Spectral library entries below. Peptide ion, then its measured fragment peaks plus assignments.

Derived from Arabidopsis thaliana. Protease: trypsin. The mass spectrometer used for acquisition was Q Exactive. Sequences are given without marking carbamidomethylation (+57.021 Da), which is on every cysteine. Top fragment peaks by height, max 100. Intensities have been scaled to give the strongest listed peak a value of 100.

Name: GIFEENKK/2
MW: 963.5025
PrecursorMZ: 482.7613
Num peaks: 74
120.082 66 imm(F)
129.103 43 y1-H2O
130.087 14 y1-NH3
136.077 51
143.119 100 a2
147.114 22 y1
157.134 2
159.077 2
159.113 3
171.113 17 b2
173.130 1
175.120 9
180.103 7
186.124 2
189.032 1
197.130 1
198.126 1
201.124 3
204.136 2
207.095 1
207.114 24
209.092 2
226.120 9
233.130 18
235.110 2
237.124 2
243.146 7 internal-NK
249.125 13 internal-FE-CO
257.199 2 y2-H2O
261.125 8
261.155 2
265.119 1
273.159 1
275.210 7 y2
277.119 11 internal-FE
294.184 3
301.188 4
315.168 2 y5-H2O++
318.182 2 b3
321.163 4
337.152 5
354.180 1
373.187 8
389.254 11 y3
397.707 24 y6++
406.165 2 internal-FEE
422.208 2
426.201 2
449.740 2
466.195 2
467.722 2
476.725 5
500.281 5 y4-H2O
518.296 19 y4
520.203 2 internal-FEEN
558.255 3 b5-H2O
587.325 2
629.327 6 y5-H2O
630.312 5 y5-NH3
631.277 2
633.323 2
647.339 26 y5
666.286 7
701.350 5
702.352 9
776.387 4 y6-H2O
777.385 5 y6-NH3
785.391 2
794.409 61 y6
836.419 2
849.374 2
851.392 7
952.448 10
953.437 2
Estimated probability: 99%

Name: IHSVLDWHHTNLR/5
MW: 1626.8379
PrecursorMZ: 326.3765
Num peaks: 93
120.081 8
129.103 40
130.066 3
130.087 8
132.082 4
136.076 6
141.103 2
143.118 2
147.114 12
155.119 3
157.134 3
159.079 2
159.093 15 imm(W)
159.113 7
166.062 8
169.099 7
170.061 6
171.150 2
174.993 100
175.120 22 y1
183.115 5
183.150 17
185.093 3
185.166 10
187.108 7
196.127 2
197.129 10
200.140 9
201.125 3
205.132 8
207.088 5
211.108 2
211.145 9
212.140 2
213.087 2
213.161 7
215.104 3
224.117 2
225.100 14
225.122 3
228.136 10
251.001 23
251.152 15 b2
255.147 2
272.172 12
274.120 6
275.125 8
276.147 4
278.162 3
284.105 2
288.203 12 y2
296.172 7
298.188 2
306.180 7
310.157 2
311.676 3 y5-H2O++
312.153 14
312.191 8
316.161 2
316.495 3
320.173 3 b3-H2O
320.681 9 y5++
324.142 3
324.173 2
329.183 6 internal-TNL
338.185 5 b3
343.999 4
344.977 19
380.207 3 y6-H2O++
382.805 2
385.217 2 y3-NH3
389.211 15 y6++
397.246 5
402.248 6 y3
419.242 3 b4-H2O
425.242 10
437.251 2 b4
439.171 2 internal-DWH
472.288 2
482.266 10
503.297 13 y4
508.278 2
537.279 3
539.761 3 y8++
552.280 4
555.290 2
605.315 2
611.351 7
622.345 6 y5-H2O
623.332 3 y5-NH3
640.354 30 y5
684.140 2
777.419 3 y6
Estimated probability: 99%